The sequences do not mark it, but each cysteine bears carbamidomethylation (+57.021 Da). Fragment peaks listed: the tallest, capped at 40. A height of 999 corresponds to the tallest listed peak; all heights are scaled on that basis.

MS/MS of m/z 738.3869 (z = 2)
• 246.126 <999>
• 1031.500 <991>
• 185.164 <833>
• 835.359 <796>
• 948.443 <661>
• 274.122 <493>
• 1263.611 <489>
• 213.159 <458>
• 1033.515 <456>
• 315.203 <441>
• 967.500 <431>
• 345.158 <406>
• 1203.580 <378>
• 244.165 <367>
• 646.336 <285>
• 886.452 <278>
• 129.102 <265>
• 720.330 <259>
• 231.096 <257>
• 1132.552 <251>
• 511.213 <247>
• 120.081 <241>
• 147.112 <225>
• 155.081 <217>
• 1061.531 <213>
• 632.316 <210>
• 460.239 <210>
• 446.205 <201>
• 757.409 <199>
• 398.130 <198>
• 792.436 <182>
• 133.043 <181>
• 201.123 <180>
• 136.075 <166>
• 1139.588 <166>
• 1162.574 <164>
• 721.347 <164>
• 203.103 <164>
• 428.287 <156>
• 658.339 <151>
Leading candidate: LVTEFEVDDLPAK
Posterior probability: 0.99
Mods: none | Molecular formula: C67H106N14O23 | Calculated mass: 1474.7555 Da | Share of listed intensity explained: 35% | Backbone bonds with an ion: 9 of 12 | Neutral mass: 1474.759 Da | Order taken from the database: L1-V2, P11-A12
Peak identities: 147.11: y1 | 315.20: y3 | 428.29: y4 | 658.34: y6 | 757.41: y7 | 886.45: y8 | 1033.52: y9 | 1162.57: y10 | 1263.61: y11 | 632.32: y11^2 | 213.16: b2 | 129.10: y1-H2O | 201.12: y2-NH3 | 185.16: a2 | 120.08: Imm-F
Likely also present: CIATPDM[Oxidation]MPLVGR (2+), giving 274.12: b2 | 345.16: b3 | 446.21: b4 | 1031.50: y9 | 1132.55: y10 | 1203.58: y11

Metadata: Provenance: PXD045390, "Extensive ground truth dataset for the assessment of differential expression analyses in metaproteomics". Protease for the digest: trypsin. Fragmentation: HCD; instrument: Orbitrap Exploris 480.